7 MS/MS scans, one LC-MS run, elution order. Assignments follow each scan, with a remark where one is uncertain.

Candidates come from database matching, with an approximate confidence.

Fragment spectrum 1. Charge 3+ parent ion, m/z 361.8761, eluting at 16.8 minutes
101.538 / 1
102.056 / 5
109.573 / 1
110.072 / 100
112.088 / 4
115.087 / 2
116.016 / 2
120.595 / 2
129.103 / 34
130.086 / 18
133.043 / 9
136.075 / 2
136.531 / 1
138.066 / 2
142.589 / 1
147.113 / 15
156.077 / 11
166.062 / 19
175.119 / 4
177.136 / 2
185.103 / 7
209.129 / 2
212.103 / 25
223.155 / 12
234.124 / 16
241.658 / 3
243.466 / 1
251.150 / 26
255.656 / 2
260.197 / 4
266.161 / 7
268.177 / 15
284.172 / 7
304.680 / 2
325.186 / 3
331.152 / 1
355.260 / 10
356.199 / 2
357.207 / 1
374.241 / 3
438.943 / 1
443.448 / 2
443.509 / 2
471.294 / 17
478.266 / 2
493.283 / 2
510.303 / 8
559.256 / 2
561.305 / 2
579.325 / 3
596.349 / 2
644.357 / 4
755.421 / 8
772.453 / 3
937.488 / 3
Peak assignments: 147.113 is y1 +K; 284.172 is y2 +H; 142.589 is y2^2; 478.266 is y7^2; 937.488 is b7; 129.103 is y1-H2O; 130.086 is y1-NH3; 266.161 is y2-H2O; 268.177 is b2-NH3; 510.303 is b4-NH3; 255.656 is b4-NH3^2; 356.199 is precursor-NH3^3; 102.056 is immonium E; 110.072 is immonium H; 112.088 is immonium R-NH3; 133.043 is immonium C(cam)
Possible peptides:
- KRLEC(cam)LHK [medium, 80%]

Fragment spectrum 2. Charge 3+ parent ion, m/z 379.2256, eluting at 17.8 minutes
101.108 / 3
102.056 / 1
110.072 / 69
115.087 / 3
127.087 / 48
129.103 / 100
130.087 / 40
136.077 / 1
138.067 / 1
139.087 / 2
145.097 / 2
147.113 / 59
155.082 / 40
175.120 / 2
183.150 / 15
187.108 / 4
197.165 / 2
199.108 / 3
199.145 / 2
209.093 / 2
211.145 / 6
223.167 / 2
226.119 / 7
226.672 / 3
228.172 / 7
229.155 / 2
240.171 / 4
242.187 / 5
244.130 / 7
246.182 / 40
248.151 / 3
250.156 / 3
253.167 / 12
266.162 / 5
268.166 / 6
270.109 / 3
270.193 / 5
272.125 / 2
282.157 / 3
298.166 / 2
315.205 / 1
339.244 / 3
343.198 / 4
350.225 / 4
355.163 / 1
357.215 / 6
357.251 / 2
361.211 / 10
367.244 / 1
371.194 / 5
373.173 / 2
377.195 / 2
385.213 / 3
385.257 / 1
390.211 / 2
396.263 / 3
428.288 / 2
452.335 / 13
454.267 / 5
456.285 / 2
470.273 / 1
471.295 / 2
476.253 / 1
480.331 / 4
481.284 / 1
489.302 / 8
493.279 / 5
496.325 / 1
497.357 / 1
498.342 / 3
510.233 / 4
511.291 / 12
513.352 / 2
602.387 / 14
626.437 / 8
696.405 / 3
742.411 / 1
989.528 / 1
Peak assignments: 147.113 is y1 +K; 357.251 is y3 +PL; 513.352 is y4 +R; 626.437 is y5 +I; 266.162 is b2 +HK; 510.233 is b4 +ED; 390.211 is b6^2 +IR; 129.103 is y1-H2O; 130.087 is y1-NH3; 242.187 is y2-H2O; 496.325 is y4-NH3; 248.151 is b2-H2O; 377.195 is b3-H2O; 355.163 is int. KED-H2O; 367.244 is int. IRP; 373.173 is int. KED; 480.331 is int. IRPL; 101.108 is immonium K; 102.056 is immonium E; 110.072 is immonium H
Possible peptides:
- HKEDIRPLK [high, 99%]
Likely interfering peptide: GPLKDVK, charge 2, m/z 378.74; its peaks: 155.082 is b2; 246.182 is y2; 268.166 is b3; 361.211 is y3; 396.263 is b4; 489.302 is y4; 511.291 is b5; 602.387 is y5

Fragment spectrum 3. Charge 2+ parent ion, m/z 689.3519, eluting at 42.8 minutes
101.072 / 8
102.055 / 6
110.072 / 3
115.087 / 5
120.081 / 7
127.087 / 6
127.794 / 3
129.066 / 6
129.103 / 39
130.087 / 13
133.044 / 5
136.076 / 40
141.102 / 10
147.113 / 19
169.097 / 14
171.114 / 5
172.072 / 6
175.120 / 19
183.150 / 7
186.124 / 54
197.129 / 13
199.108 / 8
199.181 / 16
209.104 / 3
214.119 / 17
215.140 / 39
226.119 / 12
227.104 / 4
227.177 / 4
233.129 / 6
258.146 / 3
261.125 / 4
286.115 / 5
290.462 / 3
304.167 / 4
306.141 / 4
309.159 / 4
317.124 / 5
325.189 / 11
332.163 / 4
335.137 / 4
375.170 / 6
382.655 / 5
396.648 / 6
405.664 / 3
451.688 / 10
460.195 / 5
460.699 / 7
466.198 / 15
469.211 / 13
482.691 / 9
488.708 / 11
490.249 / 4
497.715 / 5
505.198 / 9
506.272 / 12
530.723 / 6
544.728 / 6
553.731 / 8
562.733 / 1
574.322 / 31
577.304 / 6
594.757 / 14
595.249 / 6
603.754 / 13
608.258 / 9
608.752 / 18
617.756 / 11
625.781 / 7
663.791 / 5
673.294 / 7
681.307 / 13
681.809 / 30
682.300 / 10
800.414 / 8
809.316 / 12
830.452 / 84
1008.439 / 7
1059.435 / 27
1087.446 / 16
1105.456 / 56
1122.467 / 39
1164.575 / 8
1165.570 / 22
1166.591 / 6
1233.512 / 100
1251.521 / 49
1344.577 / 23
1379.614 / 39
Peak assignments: 175.120 is y1 +R; 506.272 is y4 +PYA; 830.452 is y7 +PIN; 1164.575 is y10 +NGY; 214.119 is b2 +NV; 186.124 is a2; 136.076 is immonium Y
Possible peptides:
- NVNGYPINPYAR [fairly high, 85%]

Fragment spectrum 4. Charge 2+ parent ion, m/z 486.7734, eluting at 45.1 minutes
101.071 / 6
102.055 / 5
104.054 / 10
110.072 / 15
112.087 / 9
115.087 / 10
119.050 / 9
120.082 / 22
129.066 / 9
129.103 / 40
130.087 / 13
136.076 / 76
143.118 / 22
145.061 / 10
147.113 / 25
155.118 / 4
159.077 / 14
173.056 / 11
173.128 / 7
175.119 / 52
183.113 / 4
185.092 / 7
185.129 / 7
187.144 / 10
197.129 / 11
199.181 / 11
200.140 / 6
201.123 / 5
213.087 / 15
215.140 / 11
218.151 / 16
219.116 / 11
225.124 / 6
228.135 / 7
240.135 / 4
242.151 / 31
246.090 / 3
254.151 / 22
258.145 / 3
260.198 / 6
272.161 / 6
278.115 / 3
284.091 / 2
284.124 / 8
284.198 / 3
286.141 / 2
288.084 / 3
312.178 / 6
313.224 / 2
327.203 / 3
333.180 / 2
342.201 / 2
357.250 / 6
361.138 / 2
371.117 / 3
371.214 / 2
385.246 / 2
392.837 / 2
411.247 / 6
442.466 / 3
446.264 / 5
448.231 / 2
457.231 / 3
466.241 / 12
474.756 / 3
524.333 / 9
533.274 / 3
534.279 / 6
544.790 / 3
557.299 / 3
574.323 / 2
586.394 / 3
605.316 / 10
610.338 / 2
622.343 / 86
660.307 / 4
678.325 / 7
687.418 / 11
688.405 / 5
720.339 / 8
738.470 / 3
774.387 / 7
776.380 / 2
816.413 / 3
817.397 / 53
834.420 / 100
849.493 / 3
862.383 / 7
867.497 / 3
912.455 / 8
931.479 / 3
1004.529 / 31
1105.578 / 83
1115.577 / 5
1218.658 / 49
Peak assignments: 147.113 is y1 +K; 218.151 is y2 +A; 333.180 is y3 +D; 446.264 is y4 +L; 574.323 is y5 +Q; 173.056 is b2 +DG; 286.141 is b3 +I; 129.103 is y1-H2O; 130.087 is y1-NH3; 200.140 is y2-H2O; 201.123 is y2-NH3; 557.299 is y5-NH3; 145.061 is a2; 258.145 is a3; 101.071 is immonium Q
Possible peptides:
- DGIIQLDAK [fairly high, 90%]

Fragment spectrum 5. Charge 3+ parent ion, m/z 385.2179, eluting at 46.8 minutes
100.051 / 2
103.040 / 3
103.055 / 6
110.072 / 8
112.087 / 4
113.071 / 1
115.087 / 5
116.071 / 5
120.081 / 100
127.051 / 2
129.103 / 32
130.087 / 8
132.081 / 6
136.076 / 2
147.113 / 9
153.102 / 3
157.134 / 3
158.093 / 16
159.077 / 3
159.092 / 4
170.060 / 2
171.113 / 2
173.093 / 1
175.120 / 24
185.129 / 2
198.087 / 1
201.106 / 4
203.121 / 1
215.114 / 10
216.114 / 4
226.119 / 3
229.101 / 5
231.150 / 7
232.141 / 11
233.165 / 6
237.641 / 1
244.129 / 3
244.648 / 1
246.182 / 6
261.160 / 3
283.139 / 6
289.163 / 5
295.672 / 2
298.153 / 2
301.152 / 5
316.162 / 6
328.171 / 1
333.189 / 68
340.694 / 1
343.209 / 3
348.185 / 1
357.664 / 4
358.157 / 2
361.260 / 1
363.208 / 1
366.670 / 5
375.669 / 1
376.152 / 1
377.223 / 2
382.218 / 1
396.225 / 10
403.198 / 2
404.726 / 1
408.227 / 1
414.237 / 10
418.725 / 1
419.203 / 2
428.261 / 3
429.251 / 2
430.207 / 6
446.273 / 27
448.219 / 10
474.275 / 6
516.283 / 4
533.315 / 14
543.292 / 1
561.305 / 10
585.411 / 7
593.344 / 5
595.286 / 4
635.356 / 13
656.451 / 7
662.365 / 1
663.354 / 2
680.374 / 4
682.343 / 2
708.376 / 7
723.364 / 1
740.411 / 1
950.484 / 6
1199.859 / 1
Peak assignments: 175.120 is y1 +R; 232.141 is y2 +G; 333.189 is y3 +T; 446.273 is y4 +I; 593.344 is y5 +F; 740.411 is y6 +F; 301.152 is b3 +GDK; 414.237 is b4 +I; 561.305 is b5 +F; 708.376 is b6 +F; 158.093 is y1-NH3; 215.114 is y2-NH3; 316.162 is y3-NH3; 428.261 is y4-H2O; 429.251 is y4-NH3; 283.139 is b3-H2O; 396.225 is b4-H2O; 543.292 is b5-H2O; 680.374 is a6; 159.077 is int. TG; 233.165 is int. IF-CO; 244.129 is int. DK; 261.160 is int. IF; 408.227 is int. IFF; 112.087 is immonium R-NH3; 120.081 is immonium F
Possible peptides:
- GDKIFFITGR [high, 99%]

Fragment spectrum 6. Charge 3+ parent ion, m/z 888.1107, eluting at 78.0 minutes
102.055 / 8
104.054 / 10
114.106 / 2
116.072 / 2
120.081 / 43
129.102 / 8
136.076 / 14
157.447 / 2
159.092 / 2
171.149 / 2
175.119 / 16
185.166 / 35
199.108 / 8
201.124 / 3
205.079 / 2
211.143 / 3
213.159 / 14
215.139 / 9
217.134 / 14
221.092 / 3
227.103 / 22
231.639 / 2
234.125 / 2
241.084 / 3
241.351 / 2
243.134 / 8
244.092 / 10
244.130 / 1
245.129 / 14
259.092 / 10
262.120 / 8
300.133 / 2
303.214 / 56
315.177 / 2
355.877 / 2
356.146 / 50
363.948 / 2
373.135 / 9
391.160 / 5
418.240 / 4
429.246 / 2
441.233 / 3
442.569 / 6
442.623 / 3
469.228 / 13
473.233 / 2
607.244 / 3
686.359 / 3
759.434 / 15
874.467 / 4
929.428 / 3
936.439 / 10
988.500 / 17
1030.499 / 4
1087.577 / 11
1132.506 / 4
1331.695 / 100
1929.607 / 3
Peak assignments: 175.119 is y1 +R; 303.214 is y2 +K; 418.240 is y3 +D; 759.434 is y6 +LLD; 874.467 is y7 +D; 988.500 is y8 +N; 1087.577 is y9 +V; 1331.695 is y11 +PF; 1030.499 is y17^2; 213.159 is b2 +LV; 185.166 is a2; 199.108 is int. PE-CO; 211.143 is int. IP; 215.139 is int. EI-CO; 217.134 is int. PF-CO; 227.103 is int. PE; 234.125 is int. FN-CO; 241.084 is int. EE-H2O; 243.134 is int. EI; 244.092 is int. NE; 244.130 is int. DK; 245.129 is int. PF; 259.092 is int. EE; 262.120 is int. FN; 356.146 is int. PEE; 373.135 is int. NEE; 391.160 is int. FNE; 469.228 is int. PEEI; 102.055 is immonium E; 104.054 is immonium M; 120.081 is immonium F
Possible peptides:
- LVFNEEMPEEIPFVNDLLDDKR [fairly high, 90%]

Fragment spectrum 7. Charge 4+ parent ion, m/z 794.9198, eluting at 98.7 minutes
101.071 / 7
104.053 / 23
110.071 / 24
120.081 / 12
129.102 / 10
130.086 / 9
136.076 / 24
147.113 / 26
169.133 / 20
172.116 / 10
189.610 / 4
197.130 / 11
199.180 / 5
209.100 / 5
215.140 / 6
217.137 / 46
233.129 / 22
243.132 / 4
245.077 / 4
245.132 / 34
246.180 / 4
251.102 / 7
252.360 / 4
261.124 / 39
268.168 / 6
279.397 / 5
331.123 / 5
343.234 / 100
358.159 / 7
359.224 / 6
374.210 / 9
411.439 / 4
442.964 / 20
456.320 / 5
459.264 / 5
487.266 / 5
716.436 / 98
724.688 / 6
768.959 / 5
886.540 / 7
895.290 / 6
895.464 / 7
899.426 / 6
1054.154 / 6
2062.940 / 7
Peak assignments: 147.113 is y1 +K; 246.180 is y2 +V; 343.234 is y3 +P; 456.320 is y4 +L; 716.436 is y6 +PY; 886.540 is y8 +GL; 245.132 is b2 +ML; 129.102 is y1-H2O; 130.086 is y1-NH3; 217.137 is a2; 169.133 is int. PV-CO; 197.130 is int. PV; 233.129 is int. PY-CO; 245.077 is int. ED; 251.102 is int. YS; 261.124 is int. PY; 268.168 is int. GLP; 331.123 is int. SQD; 358.159 is int. LED; 374.210 is int. LM(ox)L; 101.071 is immonium Q; 104.053 is immonium M; 110.071 is immonium H; 136.076 is immonium Y
Possible peptides:
- MLLEDYSQDVLMLM(ox)LHASALGLPYLPVK [very low, 30%]
- MLLEDYSQDVLM(ox)LMLHASALGLPYLPVK [very low, 30%]
- M(ox)LLEDYSQDVLMLMLHASALGLPYLPVK [very low, 25%]
The doubt is over which residue is modified.

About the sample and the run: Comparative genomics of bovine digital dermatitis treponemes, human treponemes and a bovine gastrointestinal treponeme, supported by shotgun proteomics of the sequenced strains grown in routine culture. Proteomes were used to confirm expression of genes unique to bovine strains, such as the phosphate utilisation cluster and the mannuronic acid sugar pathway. Experimental condition: material: cell pellet. The digestion used trypsin. These spectra were measured on Q Exactive.